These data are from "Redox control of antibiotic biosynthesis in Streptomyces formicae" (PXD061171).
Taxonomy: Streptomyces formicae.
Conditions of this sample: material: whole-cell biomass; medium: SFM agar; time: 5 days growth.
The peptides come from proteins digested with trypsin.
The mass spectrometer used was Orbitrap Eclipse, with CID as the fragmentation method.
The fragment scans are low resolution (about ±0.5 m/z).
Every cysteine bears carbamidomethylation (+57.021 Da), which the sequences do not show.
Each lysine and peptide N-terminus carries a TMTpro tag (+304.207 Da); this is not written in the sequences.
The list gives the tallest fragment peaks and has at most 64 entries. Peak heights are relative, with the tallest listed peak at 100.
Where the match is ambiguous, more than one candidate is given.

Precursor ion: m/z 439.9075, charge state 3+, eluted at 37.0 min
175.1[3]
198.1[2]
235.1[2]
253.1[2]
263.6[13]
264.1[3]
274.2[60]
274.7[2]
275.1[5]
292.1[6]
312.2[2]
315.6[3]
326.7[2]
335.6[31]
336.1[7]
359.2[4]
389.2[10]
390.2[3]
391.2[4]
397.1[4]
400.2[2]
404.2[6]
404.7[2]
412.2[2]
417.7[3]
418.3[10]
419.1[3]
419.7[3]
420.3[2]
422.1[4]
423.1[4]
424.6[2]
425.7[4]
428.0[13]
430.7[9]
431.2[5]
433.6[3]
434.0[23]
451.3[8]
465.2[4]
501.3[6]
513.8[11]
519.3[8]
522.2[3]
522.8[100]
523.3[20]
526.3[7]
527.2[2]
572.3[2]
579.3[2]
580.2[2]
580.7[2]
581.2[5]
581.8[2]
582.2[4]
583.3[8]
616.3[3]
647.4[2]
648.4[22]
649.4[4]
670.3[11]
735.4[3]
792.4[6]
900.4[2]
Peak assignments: y(1) at 175.1, y(2) at 274.2, y(3) at 389.2, y(4) at 526.3, y(4) 2+ at 263.6, y(5) at 583.3, y(5) 2+ at 292.1, y(6) at 670.3, y(6) 2+ at 335.6, y(7) 2+ at 400.2, y(8) at 900.4, b(1) at 418.3, b(2) at 519.3, b(3) at 648.4, b(4) at 735.4, b(5) at 792.4, b(6) 2+ at 465.2, b(7) 2+ at 522.8, b(8) 2+ at 572.3, b(2)-H2O at 501.3, b(7)-H2O 2+ at 513.8, precursor-H2O 3+ at 434.0, y(3) iso1 at 390.2, y(4) iso1 at 527.2, b(3) iso1 at 649.4
Possible peptides:
#1 LTESGHDVR (confidence 0.99)
Elemental formula: C49[13C]7H93N15[15N]2O19; Monoisotopic mass: 1316.7009 Da; Intensity explained: 69%; Bonds covered: 8 of 8; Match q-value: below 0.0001; Source protein: Coenzyme A biosynthesis bifunctional protein CoaBC (coaBC, A0A291Q443); Protein positions: 27-35